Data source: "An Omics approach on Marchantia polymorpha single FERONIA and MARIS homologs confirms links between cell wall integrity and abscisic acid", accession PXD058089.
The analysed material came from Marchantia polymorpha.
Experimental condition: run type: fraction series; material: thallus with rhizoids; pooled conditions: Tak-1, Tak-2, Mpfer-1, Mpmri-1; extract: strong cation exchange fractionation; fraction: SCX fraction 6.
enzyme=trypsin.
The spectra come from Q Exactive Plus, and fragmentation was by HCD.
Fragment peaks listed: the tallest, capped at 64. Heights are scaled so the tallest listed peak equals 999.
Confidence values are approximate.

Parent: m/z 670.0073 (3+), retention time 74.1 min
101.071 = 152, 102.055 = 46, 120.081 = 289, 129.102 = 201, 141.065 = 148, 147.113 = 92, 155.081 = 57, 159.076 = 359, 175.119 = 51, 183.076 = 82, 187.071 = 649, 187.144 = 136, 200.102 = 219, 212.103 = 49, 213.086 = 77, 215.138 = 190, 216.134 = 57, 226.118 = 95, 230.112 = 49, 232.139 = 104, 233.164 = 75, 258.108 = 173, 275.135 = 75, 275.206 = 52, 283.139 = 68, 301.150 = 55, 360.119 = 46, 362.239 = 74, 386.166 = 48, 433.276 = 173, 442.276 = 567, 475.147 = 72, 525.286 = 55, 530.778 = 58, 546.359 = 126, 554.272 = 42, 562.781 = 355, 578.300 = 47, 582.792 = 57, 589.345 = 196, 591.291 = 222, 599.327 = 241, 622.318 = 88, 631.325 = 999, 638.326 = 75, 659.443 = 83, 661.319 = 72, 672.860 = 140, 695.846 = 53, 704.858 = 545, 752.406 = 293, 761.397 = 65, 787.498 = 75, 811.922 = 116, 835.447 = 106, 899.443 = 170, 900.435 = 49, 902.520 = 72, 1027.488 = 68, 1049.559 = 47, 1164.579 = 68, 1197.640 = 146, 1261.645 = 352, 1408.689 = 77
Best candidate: GEAQTLFPDM[Oxidation]DQLIASKK
Estimated probability: 99%
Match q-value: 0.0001; Protein's organism: Marchantia polymorpha; Measured neutral mass: 2007.000 Da; Stretches of unproven order: G1-E2
Assigned peaks: 101.071 is immonium Q, 102.055 is immonium E, 120.081 is immonium F, 129.102 is y1-H2O, 147.113 is y1, 159.076 is a2, 187.071 is b2, 187.144 is TL-CO internal, 200.102 is AQ internal, 213.086 is PD internal, 215.138 is TL internal, 216.134 is SK internal, 230.112 is a3, 258.108 is b3, 275.206 is y2, 283.139 is AQT-H2O internal, 301.150 is AQT internal, 360.119 is PDM[Oxidation] internal, 362.239 is y3, 386.166 is b4, 433.276 is y4, 475.147 is PDM[Oxidation]D internal, 525.286 is y9++, 546.359 is y5, 582.792 is y10++, 599.327 is y11-CH4SO++, 622.318 is y11-H2O++, 631.325 is y11++, 659.443 is y6, 672.860 is y12-CH4SO++, 695.846 is y12-H2O++, 704.858 is y12++, 761.397 is y13++, 787.498 is y7, 811.922 is y14++, 902.520 is y8, 1049.559 is y9, 1164.579 is y10, 1197.640 is y11-CH4SO, 1261.645 is y11
Likely co-fragmented peptide: TGGPQM[Oxidation]YFPLGR, 2+, precursor 670.33. Ions: 175.119 is y1, 232.139 is y2, 442.276 is y4, 589.345 is y5, 752.406 is y6, 899.443 is y7